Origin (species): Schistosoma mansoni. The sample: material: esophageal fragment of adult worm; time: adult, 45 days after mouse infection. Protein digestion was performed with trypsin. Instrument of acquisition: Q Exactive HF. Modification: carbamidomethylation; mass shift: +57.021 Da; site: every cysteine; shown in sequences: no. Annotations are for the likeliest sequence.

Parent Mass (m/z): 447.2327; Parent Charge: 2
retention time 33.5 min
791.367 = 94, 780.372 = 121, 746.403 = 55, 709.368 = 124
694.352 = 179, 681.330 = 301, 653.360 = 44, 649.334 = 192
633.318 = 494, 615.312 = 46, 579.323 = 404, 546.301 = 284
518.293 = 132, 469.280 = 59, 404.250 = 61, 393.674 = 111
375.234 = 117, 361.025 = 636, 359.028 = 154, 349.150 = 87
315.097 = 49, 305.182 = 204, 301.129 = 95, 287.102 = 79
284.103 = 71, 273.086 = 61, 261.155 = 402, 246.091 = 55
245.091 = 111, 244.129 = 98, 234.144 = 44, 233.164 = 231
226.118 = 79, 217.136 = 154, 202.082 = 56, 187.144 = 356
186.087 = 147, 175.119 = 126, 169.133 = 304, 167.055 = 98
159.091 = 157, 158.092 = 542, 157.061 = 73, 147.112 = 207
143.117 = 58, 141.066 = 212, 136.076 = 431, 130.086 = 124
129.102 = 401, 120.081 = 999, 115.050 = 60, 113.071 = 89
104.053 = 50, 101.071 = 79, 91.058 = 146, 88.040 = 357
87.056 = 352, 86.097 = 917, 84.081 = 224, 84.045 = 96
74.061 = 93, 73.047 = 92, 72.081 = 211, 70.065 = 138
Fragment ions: 147.112 = y1, 234.144 = y2, 305.182 = y3, 404.250 = y4, 518.293 = y5, 649.334 = y6, 780.372 = y7, 129.102 = y1-H2O, 130.086 = y1-NH3, 217.136 = a2, 72.081 = Imm-V, 84.081 = Imm-K-NH3, 86.097 = Imm-L/I, 87.056 = Imm-N, 104.053 = Imm-M
Matches: {"LMMNVASK": "99%"}
Mods: none | Intensity explained: 27% | Bonds covered: 7 of 7 | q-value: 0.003 | Measured neutral mass: 892.451 Da | Stretches of unproven order: none